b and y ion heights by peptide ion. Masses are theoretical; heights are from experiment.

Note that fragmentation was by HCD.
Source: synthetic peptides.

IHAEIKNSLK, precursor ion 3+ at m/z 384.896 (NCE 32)
147.113(731)[y1+] 226.119(49)[b4++]
231.140(4)[y4++] 251.150(999)[b2+]
260.197(241)[y2+] 295.187(70)[y5++]
322.187(414)[b3+] 346.708(15)[b6++]
351.729(306)[y6++] 403.730(26)[b7++]
416.250(45)[y7++] 447.246(107)[b8++]
451.230(758)[b4+] 451.769(279)[y8++]
461.272(706)[y4+] 503.788(5)[b9++]
520.298(612)[y9++] 564.314(113)[b5+]
589.367(405)[y5+] 692.409(19)[b6+]
702.451(194)[y6+] 806.452(4)[b7+]
831.493(160)[y7+] 893.484(29)[b8+]
902.531(160)[y8+]

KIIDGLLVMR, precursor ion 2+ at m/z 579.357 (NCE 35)
175.119(152)[y1+] 242.186(116)[b2+]
306.159(35)[y2+] 355.270(64)[b3+]
405.228(54)[y3+] 470.297(55)[b4+]
515.310(3)[y9++] 518.312(80)[y4+]
527.319(7)[b5+] 631.396(40)[y5+]
640.403(12)[b6+] 688.417(569)[y6+]
753.487(9)[b7+] 803.444(472)[y7+]
852.555(6)[b8+] 916.528(999)[y8+]
1029.613(311)[y9+]

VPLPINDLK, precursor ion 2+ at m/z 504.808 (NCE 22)
147.113(36)[y1+] 197.128(252)[b2+]
260.197(331)[y2+] 310.213(249)[b3+]
350.205(52)[y6++] 375.224(5)[y3+]
406.747(152)[y7++] 455.274(999)[y8++]
489.267(9)[y4+] 520.349(5)[b5+]
602.351(13)[y5+] 634.392(2)[b6+]
699.404(545)[y6+] 749.419(209)[b7+]
812.488(177)[y7+] 862.503(21)[b8+]
909.540(73)[y8+]

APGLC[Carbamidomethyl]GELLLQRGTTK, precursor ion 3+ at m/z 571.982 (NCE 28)
147.113(73)[y1+] 169.097(152)[b2+]
226.119(66)[b3+] 248.160(22)[y2+]
339.203(86)[b4+] 402.240(26)[y7++]
458.782(16)[y8++] 515.324(43)[y9++]
608.356(201)[y11++] 688.372(553)[y12++]
690.389(31)[y6+] 733.893(31)[b14++]
744.914(123)[y13++] 773.424(999)[y14++]
784.417(27)[b15++] 798.381(64)[b8+]
803.473(47)[y7+] 821.951(138)[y15++]
911.466(23)[b9+]

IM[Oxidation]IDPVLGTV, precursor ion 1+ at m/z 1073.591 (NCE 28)
219.134(10)[y2+] 261.127(429)[b2+]
276.155(6)[y3+] 374.211(206)[b3+]
389.239(79)[y4+] 488.308(10)[y5+]
489.238(711)[b4+] 585.361(928)[y6+]
586.291(127)[b5+] 685.359(999)[b6+]
700.388(104)[y7+] 798.443(724)[b7+]
813.472(35)[y8+] 855.464(211)[b8+]
956.512(201)[b9+]

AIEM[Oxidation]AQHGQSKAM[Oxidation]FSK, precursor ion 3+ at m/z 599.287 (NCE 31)
147.113(125)[y1+] 185.128(415)[b2+]
234.145(44)[y2+] 314.171(99)[b3+]
381.213(32)[y3+] 461.206(28)[b4+]
500.250(87)[y9++] 528.249(28)[y4+]
532.244(250)[b5+] 568.779(176)[y10++]
599.286(836)[y5+] 599.288(836)[b11++]
632.809(40)[y11++] 668.327(302)[y12++]
741.845(389)[y13++] 797.361(345)[b7+]
806.366(999)[y14++] 814.413(93)[y7+]
999.493(136)[y9+] 1136.552(69)[y10+]

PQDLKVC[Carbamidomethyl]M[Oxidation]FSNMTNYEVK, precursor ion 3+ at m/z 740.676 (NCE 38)
147.113(748)[y1+] 226.119(759)[b2+]
246.181(620)[y2+] 341.146(999)[b3+]
375.224(183)[y3+] 454.230(554)[b4+]
538.287(265)[y4+] 582.325(202)[b5+]
652.330(327)[y5+] 668.805(53)[b11++]
681.393(160)[b6+] 753.378(454)[y6+]
841.424(57)[b7+] 884.418(68)[y7+]
998.461(54)[y8+] 1085.493(75)[y9+]

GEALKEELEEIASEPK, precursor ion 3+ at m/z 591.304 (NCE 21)
147.113(66)[y1+] 187.071(262)[b2+]
187.108(47)[y3++] 244.166(222)[y2+]
258.108(110)[b3+] 322.684(190)[y6++]
371.193(64)[b4+] 373.208(76)[y3+]
387.206(46)[y7++] 435.732(108)[b8++]
460.240(385)[y4+] 500.253(292)[b9++]
531.277(999)[y5+] 564.775(506)[b10++]
621.317(164)[b11++] 644.361(476)[y6+]
656.835(179)[b12++] 701.359(134)[y12++]
757.373(188)[b7+] 757.901(205)[y13++]
773.404(435)[y7+] 793.420(545)[y14++]
870.457(267)[b8+] 902.447(161)[y8+]
999.499(193)[b9+] 1128.542(364)[b10+]

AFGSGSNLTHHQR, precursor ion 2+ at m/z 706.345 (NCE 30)
175.119(198)[y1+] 219.113(238)[b2+]
303.178(260)[y2+] 440.236(299)[y3+]
525.265(216)[y9++] 577.295(499)[y4+]
597.292(999)[y11++] 670.826(280)[y12++]
678.343(240)[y5+] 791.427(208)[y6+]

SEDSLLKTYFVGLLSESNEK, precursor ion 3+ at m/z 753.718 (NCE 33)
147.113(50)[y1+] 217.082(207)[b2+]
276.155(50)[y2+] 332.109(79)[b3+]
390.198(113)[y3+] 403.698(16)[y7++]
419.141(53)[b4+] 477.230(311)[y4+]
532.225(89)[b5+] 592.795(10)[b10++]
606.273(233)[y5+] 645.309(81)[b6+]
670.840(16)[b12++] 693.305(999)[y6+]
773.404(16)[b7+] 806.389(606)[y7+]
807.922(24)[y14++] 827.440(11)[b15++]
864.464(15)[y15++] 874.452(67)[b8+]
919.473(109)[y8+] 964.522(12)[y17++]
976.495(569)[y9+] 1022.036(15)[y18++]
1037.515(105)[b9+] 1075.563(96)[y10+]
1184.583(154)[b10+] 1222.631(32)[y11+]
1283.652(16)[b11+] 1340.673(146)[b12+]
1453.757(12)[b13+] 1486.742(14)[y13+]

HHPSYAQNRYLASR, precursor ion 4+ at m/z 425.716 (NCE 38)
138.066(43)[b2++] 175.119(317)[y1+]
208.096(37)[b5+++] 230.109(111)[b4++]
262.151(79)[y2+] 275.125(999)[b2+]
333.188(190)[y3+] 383.222(25)[y6++]
440.243(146)[y7++] 446.272(134)[y4+]
459.210(108)[b4+] 480.237(17)[b12+++]
504.273(259)[y8++] 539.791(433)[y9++]
609.336(146)[y5+] 621.323(218)[y10++]
664.839(226)[y11++] 713.365(14)[y12++]

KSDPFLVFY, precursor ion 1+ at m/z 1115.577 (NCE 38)
182.081(101)[y1+] 216.134(140)[b2+]
329.150(97)[y2+] 331.161(999)[b3+]
575.282(242)[b5+] 688.366(302)[b6+]
688.370(302)[y5+] 787.435(110)[b7+]

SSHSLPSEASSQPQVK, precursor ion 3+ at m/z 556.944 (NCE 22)
147.113(134)[y1+] 175.071(10)[b2+]
236.150(16)[y4++] 246.181(40)[y2+]
300.179(12)[y5++] 305.153(38)[b6++]
312.130(12)[b3+] 343.695(82)[y6++]
348.669(38)[b7++] 374.240(8)[y3+]
387.211(181)[y7++] 413.190(380)[b8++]
422.730(197)[y8++] 448.709(603)[b9++]
471.293(999)[y4+] 487.251(34)[y9++]
492.225(333)[b10++] 512.246(186)[b5+]
535.741(73)[b11++] 579.293(61)[y11++]
599.351(207)[y5+] 599.770(196)[b12++]
609.299(15)[b6+] 686.383(544)[y6+]
696.331(72)[b7+] 712.326(54)[b14++]
761.860(111)[b15++] 773.415(758)[y7+]
825.374(406)[b8+] 844.452(322)[y8+]
896.411(227)[b9+] 973.495(26)[y9+]
983.443(79)[b10+] 1198.533(28)[b12+]